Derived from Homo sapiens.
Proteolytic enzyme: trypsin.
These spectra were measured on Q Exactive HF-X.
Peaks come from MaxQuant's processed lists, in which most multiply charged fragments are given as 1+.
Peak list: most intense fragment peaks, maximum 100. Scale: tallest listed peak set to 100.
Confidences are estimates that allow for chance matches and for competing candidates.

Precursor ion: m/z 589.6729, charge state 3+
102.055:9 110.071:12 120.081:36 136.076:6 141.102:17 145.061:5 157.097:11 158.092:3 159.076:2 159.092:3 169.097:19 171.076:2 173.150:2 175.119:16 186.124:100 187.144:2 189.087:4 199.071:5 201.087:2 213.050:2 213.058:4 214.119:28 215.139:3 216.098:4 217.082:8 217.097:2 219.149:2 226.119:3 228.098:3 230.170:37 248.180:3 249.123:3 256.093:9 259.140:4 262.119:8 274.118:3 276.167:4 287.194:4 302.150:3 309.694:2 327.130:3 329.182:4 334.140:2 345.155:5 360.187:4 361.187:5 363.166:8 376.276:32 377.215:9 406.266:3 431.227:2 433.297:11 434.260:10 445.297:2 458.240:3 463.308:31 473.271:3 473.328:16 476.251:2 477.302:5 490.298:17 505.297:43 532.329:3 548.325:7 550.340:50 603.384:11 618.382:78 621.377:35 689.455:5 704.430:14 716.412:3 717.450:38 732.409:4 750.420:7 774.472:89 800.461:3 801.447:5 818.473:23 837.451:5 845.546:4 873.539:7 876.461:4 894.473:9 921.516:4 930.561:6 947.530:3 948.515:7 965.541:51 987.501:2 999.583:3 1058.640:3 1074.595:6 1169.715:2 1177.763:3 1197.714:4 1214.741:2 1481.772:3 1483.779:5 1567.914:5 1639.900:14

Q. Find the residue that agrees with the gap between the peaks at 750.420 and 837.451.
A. That is a gap of 87.031, so it matches serine (S) (residue mass 87.032).

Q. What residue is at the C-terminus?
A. K, lysine.

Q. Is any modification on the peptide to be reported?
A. Affirmative: a TMT 6/10/11-plex tag on the N-terminus and a TMT 6/10/11-plex tag on K14.

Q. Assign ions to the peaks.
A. 376.276 -> y1 +K(+229.16), 463.308 -> y2 +S, 550.340 -> y3 +S, 621.377 -> y4 +A, 750.420 -> y5 +E, 837.451 -> y6 +S, 894.473 -> y7 +G, 287.194 -> b1 +(+229.16)-G, 434.260 -> b2 +F, 505.297 -> b3 +A, 618.382 -> b4 +L, 717.450 -> b5 +V, 774.472 -> b6 +G, 873.539 -> b7 +V, 930.561 -> b8 +G, 445.297 -> y2-H2O, 532.329 -> y3-H2O, 732.409 -> y5-H2O, 876.461 -> y7-H2O, 999.583 -> b9-H2O, 406.266 -> a2, 477.302 -> a3, 689.455 -> a5, 845.546 -> a7, 145.061 -> internal GS, 157.097 -> internal VG, 159.076 -> internal AS, 189.087 -> internal SE-CO, 199.071 -> internal SE-H2O, 201.087 -> internal EA, 214.119 -> internal GVG, 217.082 -> internal SE, 102.055 -> Imm-E, 120.081 -> Imm-F, 230.170 -> whole tag

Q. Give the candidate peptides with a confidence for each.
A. (+229.16)-GFALVGVGSEASSK(+229.16) (0.99)

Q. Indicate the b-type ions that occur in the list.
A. b1, b2, b3, b4, b5, b6, b7 and b8.

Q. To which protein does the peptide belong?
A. Cleavage and polyadenylation specificity factor subunit 6 (CPSF6, Q16630), residues 125 to 138.